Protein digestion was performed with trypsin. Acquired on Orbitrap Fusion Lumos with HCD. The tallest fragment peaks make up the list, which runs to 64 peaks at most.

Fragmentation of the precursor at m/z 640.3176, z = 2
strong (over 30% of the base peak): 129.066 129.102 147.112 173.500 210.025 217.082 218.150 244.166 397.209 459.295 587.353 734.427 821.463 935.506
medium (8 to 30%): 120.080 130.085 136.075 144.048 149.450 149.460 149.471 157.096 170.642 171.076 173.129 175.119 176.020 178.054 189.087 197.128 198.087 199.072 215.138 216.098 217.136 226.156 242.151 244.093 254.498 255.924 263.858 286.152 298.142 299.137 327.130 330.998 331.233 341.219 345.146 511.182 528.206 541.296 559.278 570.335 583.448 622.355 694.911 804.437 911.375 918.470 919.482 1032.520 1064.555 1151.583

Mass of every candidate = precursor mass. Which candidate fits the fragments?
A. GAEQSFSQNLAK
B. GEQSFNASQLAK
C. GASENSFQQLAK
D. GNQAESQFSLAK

C, GASENSFQQLAK. b and y ions matched: 5 for A, 4 for B, 13 for C and 3 for D.

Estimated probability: 99%
Peaks accounted for: y1 at 147.112, y2 at 218.150, y3 at 331.233, y4 at 459.295, y5 at 587.353, y6 at 734.427, y7 at 821.463, y8 at 935.506, y9 at 1064.555, y10 at 1151.583, b2 at 129.066, b3 at 216.098, b4 at 345.146, y1-H2O at 129.102, y1-NH3 at 130.085, y5-NH3 at 570.335, y7-NH3 at 804.437, y8-NH3 at 918.470, b3-H2O at 198.087, b4-H2O at 327.130, b6-H2O at 528.206, int(SE-CO) at 189.087, int(SE-H2O) at 199.072, int(SE) at 217.082, int(QL) at 242.151, int(EN) at 244.093, immonium F at 120.080